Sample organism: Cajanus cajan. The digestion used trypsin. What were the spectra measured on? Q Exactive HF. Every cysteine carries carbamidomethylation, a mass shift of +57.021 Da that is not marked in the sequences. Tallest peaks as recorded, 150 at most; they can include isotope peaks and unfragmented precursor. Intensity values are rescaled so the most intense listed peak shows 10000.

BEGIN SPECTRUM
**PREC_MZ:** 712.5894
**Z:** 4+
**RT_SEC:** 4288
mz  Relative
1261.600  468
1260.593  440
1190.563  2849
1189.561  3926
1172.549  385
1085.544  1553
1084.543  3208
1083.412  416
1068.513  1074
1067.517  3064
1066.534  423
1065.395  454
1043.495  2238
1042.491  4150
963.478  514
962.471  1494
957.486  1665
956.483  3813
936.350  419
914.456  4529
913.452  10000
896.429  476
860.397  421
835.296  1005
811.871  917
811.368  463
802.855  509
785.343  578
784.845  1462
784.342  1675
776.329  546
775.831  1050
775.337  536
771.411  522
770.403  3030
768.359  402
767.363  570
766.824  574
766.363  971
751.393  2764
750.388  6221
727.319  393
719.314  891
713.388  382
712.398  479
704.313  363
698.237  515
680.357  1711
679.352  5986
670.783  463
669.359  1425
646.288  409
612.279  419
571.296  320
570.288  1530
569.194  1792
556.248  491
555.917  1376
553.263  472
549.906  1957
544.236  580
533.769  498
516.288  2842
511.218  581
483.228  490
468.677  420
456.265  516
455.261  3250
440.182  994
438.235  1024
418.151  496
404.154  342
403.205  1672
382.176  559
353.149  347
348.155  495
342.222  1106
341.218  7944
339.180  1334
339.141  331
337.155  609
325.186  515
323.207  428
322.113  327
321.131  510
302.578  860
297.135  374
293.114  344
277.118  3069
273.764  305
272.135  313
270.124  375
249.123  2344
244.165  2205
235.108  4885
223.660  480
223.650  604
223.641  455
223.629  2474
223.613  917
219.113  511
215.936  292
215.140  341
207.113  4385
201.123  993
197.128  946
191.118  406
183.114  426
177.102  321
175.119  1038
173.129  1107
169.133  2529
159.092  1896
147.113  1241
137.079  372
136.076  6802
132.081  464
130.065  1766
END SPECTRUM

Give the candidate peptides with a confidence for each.
1. SNHDDEHTFKELNPVQWTVDNPPK - 0.99

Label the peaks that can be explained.
147.11 y1 | 159.09 W immonium | 244.17 y2 | 321.13 b3-H2O | 322.11 b3-NH3 | 323.21 y3-H2O | 325.19 internal-LNP | 339.14 b3 | 341.22 y3 | 342.22 y3 iso1 | 418.15 b7^2 | 438.24 y4-NH3 | 455.26 y4 | 456.27 y4 iso1 | 468.68 b8^2 | 533.77 y9-H2O^2 | 553.26 y5-NH3 | 569.19 b5 | 570.29 y5 | 571.30 y5 iso1 | 669.36 y6 | 670.78 b11^2 | 698.24 b6 | 727.32 b12^2 | 770.40 y7 | 771.41 y7 iso1 | 775.34 b13-H2O^2 | 775.83 b13-NH3^2 | 776.33 b13-NH3^2 iso1 | 784.34 b13^2 | 784.85 b13^2 iso1 | 785.34 b13^2 iso2 | 835.30 b7 | 936.35 b8 | 956.48 y8 | 957.49 y8 iso1 | 1065.40 b9-H2O | 1066.53 y9-H2O | 1067.52 y9-NH3 | 1068.51 y9-NH3 iso1 | 1083.41 b9 | 1084.54 y9 | 1085.54 y9 iso1